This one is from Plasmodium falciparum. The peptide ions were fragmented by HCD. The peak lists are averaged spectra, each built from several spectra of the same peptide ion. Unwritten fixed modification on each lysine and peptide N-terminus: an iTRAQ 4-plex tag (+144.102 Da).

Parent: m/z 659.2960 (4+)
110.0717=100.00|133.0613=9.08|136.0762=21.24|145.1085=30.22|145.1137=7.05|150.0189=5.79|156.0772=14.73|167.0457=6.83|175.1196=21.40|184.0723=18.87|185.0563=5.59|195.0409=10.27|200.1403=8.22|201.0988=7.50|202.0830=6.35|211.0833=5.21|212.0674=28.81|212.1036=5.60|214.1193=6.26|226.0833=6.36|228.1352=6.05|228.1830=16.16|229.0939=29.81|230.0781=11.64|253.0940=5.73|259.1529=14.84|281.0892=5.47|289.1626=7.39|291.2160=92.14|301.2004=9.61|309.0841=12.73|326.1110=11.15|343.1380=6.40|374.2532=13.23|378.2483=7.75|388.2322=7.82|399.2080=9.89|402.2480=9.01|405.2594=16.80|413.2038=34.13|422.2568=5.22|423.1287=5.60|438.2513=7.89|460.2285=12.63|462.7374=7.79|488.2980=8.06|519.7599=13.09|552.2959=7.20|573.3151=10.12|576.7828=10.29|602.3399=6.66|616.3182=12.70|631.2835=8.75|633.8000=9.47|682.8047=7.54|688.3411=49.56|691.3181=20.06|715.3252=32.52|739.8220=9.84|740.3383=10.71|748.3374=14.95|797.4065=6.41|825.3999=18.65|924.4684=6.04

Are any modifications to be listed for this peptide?
Yes. To report: oxidation on M19.

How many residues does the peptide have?
Length: 20 residues.

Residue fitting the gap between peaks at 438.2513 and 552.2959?
They sit 114.0446 apart, and that matches asparagine (N) (residue mass 114.0429).

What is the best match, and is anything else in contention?
NSNLDHVNNNDNMNNNNNM[+15.9949]K [0.85]; alternatively NSNLDHVNNNDNM[+15.9949]NNNNNMK [0.15]
The fragments leave the site open.

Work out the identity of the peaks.
110.0717 is imm. H | 291.2160 is y1 | 688.3411 is b5 | 413.2038 is b6++ | 145.1085 is cleaved tag | 229.0939 is NN internal | 691.3181 is b11++ | 184.0723 is SN-H2O internal | 825.3999 is b6 | 748.3374 is b12++ | 259.1529 is b1 | 374.2532 is y2-CH4SO | 519.7599 is b8++ | 460.2285 is b3 | 230.0781 is ND internal | 576.7828 is b9++ | 573.3151 is b4 | 739.8220 is b12-NH3++ | 633.8000 is b10++ | 200.1403 is NL-CO internal | 488.2980 is y3-CH4SO | 438.2513 is y2 | 462.7374 is b7++ | 682.8047 is b11-NH3++ | 201.0988 is NN-CO internal | 552.2959 is y3 | 602.3399 is y4-CH4SO | 797.4065 is a6 | 343.1380 is NNN internal | 202.0830 is SN internal | 214.1193 is VN internal | 228.1352 is NL internal | 924.4684 is b7 | 253.0940 is DH internal